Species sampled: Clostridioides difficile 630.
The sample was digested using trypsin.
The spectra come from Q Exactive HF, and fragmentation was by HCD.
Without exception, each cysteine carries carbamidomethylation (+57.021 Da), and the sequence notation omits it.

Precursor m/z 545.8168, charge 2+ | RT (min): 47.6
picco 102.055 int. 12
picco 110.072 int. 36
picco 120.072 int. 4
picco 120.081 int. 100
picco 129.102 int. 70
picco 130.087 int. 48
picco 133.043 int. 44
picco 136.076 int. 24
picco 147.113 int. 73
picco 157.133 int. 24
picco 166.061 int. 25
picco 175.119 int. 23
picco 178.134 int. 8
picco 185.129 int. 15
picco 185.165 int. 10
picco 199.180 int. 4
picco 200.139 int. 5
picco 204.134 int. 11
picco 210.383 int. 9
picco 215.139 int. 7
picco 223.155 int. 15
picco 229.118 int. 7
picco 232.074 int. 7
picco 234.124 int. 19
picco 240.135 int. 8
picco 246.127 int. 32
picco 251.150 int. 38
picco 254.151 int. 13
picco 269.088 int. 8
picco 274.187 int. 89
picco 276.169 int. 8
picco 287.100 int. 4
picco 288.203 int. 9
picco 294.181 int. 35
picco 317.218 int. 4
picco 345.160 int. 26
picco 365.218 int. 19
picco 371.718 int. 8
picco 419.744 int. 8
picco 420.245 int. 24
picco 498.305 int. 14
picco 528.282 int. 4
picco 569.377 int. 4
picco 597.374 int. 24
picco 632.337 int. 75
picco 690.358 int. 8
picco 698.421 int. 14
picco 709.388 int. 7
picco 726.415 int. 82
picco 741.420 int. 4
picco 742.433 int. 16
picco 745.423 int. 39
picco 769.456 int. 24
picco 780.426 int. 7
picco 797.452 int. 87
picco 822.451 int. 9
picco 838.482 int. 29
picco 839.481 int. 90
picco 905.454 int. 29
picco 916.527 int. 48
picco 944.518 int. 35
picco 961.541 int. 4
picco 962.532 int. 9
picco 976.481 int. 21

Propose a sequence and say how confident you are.
RLEVVEAFK, probability 99%

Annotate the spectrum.
imm(E) (102.055) | imm(F) (120.081) | y1-H2O (129.102) | y1-NH3 (130.087) | y1 (147.113) | y2-H2O (276.169) | y2 (294.181) | y3 (365.218) | b4 (498.305) | a5 (569.377) | b5 (597.374) | a6 (698.421) | b6-NH3 (709.388) | b6 (726.415) | a7 (769.456) | b7-NH3 (780.426) | b7 (797.452) | a8 (916.527) | b8 (944.518)
Probably co-isolated: IACLSGVDVR [z=2] - y1 (175.119) | b2 (185.129) | y2 (274.187) | b3 (345.160) | y6 (632.337) | y7 (745.423) | y8 (905.454)